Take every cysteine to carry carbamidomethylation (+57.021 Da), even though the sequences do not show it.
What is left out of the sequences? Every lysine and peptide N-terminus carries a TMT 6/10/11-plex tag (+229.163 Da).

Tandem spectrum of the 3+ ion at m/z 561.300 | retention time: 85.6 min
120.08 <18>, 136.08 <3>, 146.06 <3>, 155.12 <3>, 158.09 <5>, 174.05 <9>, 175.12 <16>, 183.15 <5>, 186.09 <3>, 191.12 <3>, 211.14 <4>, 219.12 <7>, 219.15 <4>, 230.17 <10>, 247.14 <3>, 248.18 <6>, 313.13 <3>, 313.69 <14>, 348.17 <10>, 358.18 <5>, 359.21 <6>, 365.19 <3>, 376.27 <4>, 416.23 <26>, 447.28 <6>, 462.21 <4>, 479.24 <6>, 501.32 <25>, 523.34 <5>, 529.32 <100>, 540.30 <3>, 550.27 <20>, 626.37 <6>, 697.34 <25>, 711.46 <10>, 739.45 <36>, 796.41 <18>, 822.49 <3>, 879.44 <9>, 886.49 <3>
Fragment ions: 175.12: y1+; 365.19: y2+; 479.24: y3+; 550.27: y4+; 697.34: y5+; 796.41: y6+; 359.21: b1+; 416.23: b2+; 529.32: b3+; 626.37: b4+; 739.45: b5+; 886.49: b6+; 158.09: y1-NH3+; 348.17: y2-NH3+; 462.21: y3-NH3+; 879.44: y7-CH4SO+; 822.49: b6-CH4SO+; 501.32: a3+; 711.46: a5+; 183.15: int LP-CO; 186.09: int AN; 211.14: int LP; 219.15: int VF-CO; 247.14: int VF; 358.18: int PLM[Oxidation]; 120.08: imm(F); 230.17: intact tag
First choice: EGLPLM[Oxidation]VFANW[Trp->Kynurenin]R
Reliability: strong
Other possibilities: n/a
Modifications: oxidation on M6 and oxidation to kynurenine on W11
Molecular formula: C74[13C]4H121N18[15N]O20S
Theoretical neutral mass: 1680.8861 Da
Intensity explained: 85%
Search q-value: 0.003
Taxon: Mus musculus
Precursor neutral mass: 1680.878 Da

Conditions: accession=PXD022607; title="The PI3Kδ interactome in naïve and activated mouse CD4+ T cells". Sample: Mus musculus. Recorded for this sample: material: CD4+ T cell blasts; extract: streptavidin affinity purification; mixed: p110δ-AviTag vs control pull-down, unstimulated vs TCR-stimulated. Digestion enzyme: trypsin. Mass spectrometer: Q Exactive Plus. Fragmentation method: HCD.